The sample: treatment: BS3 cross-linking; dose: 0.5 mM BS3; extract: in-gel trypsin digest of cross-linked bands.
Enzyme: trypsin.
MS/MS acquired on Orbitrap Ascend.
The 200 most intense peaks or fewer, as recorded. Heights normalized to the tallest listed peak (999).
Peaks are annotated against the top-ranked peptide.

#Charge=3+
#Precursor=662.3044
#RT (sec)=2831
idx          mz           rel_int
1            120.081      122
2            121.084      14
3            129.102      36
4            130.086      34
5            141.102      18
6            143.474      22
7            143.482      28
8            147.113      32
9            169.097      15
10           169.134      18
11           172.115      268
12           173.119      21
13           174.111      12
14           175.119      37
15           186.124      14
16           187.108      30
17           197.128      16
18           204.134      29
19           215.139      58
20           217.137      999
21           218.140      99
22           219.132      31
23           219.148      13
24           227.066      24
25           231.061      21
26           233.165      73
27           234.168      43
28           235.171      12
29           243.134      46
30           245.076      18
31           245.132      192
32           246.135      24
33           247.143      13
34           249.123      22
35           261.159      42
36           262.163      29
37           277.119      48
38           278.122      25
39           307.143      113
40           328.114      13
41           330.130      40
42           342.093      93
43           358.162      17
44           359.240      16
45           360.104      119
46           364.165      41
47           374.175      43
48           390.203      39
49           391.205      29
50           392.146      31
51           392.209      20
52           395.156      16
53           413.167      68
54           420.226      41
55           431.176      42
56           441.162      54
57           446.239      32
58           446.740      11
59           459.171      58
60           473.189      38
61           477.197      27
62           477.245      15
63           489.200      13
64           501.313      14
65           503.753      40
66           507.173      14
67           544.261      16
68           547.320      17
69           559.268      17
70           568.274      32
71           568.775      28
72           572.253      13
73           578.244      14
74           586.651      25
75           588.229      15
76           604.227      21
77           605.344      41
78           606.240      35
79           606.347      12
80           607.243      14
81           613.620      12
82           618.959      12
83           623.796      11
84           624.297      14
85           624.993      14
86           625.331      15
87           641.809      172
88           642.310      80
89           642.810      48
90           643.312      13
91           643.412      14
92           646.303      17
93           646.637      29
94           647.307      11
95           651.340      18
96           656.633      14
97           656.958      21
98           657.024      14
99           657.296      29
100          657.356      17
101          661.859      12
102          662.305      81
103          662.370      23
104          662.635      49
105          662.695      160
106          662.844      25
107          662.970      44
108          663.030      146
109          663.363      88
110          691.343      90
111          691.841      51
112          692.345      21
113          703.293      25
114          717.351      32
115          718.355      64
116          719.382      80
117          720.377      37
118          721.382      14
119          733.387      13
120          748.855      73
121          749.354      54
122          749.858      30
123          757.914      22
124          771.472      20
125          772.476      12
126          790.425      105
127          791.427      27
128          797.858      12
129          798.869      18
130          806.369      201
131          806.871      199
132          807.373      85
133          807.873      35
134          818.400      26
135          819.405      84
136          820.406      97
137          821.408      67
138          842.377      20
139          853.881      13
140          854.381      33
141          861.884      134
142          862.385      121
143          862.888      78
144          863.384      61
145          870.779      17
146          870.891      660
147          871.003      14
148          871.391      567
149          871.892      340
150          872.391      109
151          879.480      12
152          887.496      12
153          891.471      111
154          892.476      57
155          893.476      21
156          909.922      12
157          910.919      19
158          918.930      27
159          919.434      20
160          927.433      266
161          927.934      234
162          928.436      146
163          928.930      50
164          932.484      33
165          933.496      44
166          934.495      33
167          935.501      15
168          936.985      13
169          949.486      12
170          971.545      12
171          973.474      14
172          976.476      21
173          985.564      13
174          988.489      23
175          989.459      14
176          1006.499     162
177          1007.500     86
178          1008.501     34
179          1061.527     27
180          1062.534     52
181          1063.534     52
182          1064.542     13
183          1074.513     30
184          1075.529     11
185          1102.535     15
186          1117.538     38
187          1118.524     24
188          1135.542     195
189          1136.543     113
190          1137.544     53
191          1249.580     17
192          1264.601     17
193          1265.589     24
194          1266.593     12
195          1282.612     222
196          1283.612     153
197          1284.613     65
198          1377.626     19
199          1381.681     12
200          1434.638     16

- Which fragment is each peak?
  y1 +K 147.113, y2 +C(+57.02) 307.143, y3 +I 420.226, y4 +K(+57.02) 605.344, y5 +N 719.382, y6 +A 790.425, y7 +T 891.471, y7 2+ 446.239, y8 +D 1006.499, y8 2+ 503.753, y9 +E 1135.542, y9 2+ 568.274, y10 +F 1282.612, y10 2+ 641.809, y11 +V 1381.681, y11 2+ 691.343, y12 2+ +D 748.855, y13 2+ +D 806.369, y14 2+ +E 870.891, y15 2+ +L 927.433, b2 +ML 245.132, b3 +E 374.175, b4 +D 489.200, b5 +D 604.227, b6 +V 703.293, y1-H2O 129.102, y1-NH3 130.086, y8-H2O 988.489, y9-H2O 1117.538, y9-NH3 1118.524, y9-H2O 2+ 559.268, y10-H2O 1264.601, y10-NH3 1265.589, y13-NH3 2+ 797.858, y14-H2O 2+ 861.884, a2 217.137, parent-NH3 3+ 656.633, parent 3+ 662.305, int. LE-CO 215.139, int. VF-CO 219.148, int. ED-H2O 227.066, int. DD 231.061, int. LE 243.134, int. ED 245.076, int. VF 247.143, int. FE-CO 249.123, int. FE 277.119, int. DDV 330.130, int. EDD-H2O 342.093, int. LED 358.162, int. EDD 360.104, int. FED 392.146, int. EDDV 459.171, int. LEDD 473.189, int. DDVF 477.197, immonium F 120.081, immonium F iso1 121.084, a2 iso1 218.140, b2 iso1 246.135, y7 2+ iso1 446.740, y9 2+ iso1 568.775, y4 iso1 606.347, y10 2+ iso1 642.310, y10 2+ iso2 642.810, y10 2+ iso3 643.312, parent 3+ iso1 662.635, parent 3+ iso2 662.970, y11 2+ iso1 691.841, y11 2+ iso2 692.345, y12 2+ iso1 749.354, y12 2+ iso2 749.858, y6 iso1 791.427, y13 2+ iso1 806.871, y13 2+ iso2 807.373, y13 2+ iso3 807.873, y14-H2O 2+ iso1 862.385, y14-H2O 2+ iso2 862.888, y14-H2O 2+ iso3 863.384, y14 2+ iso1 871.391, y14 2+ iso2 871.892, y14 2+ iso3 872.391, y7 iso1 892.476, y7 iso2 893.476, y15 2+ iso1 927.934, y15 2+ iso2 928.436, y15 2+ iso3 928.930, y8 iso1 1007.500, y8 iso2 1008.501, y9 iso1 1136.543, y9 iso2 1137.544, y10-NH3 iso1 1266.593, y10 iso1 1283.612, y10 iso2 1284.613

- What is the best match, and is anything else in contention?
  MLEDDVFEDTANK(+57.02)IC(+57.02)K
Reliability: 90%

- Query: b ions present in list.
  b2, b3, b4, b5 and b6.